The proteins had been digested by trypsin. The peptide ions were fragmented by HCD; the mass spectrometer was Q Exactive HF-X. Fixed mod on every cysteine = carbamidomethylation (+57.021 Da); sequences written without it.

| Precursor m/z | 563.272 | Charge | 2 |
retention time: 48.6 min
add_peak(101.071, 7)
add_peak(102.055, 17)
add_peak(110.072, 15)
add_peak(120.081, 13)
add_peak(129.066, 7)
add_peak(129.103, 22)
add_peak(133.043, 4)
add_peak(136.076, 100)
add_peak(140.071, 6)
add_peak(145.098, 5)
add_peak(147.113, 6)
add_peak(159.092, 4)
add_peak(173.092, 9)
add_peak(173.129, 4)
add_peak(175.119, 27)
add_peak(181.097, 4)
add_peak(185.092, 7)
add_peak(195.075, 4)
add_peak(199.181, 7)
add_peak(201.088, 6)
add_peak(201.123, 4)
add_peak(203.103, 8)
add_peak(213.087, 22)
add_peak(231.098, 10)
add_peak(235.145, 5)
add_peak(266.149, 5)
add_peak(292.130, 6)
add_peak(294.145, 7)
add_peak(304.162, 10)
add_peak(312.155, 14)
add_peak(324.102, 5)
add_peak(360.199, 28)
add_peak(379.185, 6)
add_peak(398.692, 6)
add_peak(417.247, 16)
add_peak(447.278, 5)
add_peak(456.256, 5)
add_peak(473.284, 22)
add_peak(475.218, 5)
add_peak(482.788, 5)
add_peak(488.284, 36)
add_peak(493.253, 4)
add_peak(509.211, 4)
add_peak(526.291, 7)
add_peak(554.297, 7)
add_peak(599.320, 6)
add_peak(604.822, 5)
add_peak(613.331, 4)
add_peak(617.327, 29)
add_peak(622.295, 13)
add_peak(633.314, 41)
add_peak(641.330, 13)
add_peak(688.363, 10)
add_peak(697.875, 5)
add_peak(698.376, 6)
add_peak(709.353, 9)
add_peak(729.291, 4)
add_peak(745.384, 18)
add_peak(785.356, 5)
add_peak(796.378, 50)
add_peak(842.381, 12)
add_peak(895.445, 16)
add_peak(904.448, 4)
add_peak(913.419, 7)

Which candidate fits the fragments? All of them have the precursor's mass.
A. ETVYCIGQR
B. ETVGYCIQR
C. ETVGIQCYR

A (ETVYCIGQR). The matched b and y ions number 8 for A, 5 for B and 5 for C.

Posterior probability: 0.99
Ions assigned:
136.076,imm(Y)
796.378,y6
633.314,y5
360.199,y3
175.119,y1
473.284,y4
213.087,b2-H2O
102.055,a1
895.445,y7
312.155,b3-H2O
231.098,b2
203.103,a2
101.071,imm(Q)
398.692,y6^2
324.102,internal YC
456.256,y4-NH3
475.218,b4-H2O
133.043,imm(C(cam))
173.129,internal TV-CO
201.123,internal TV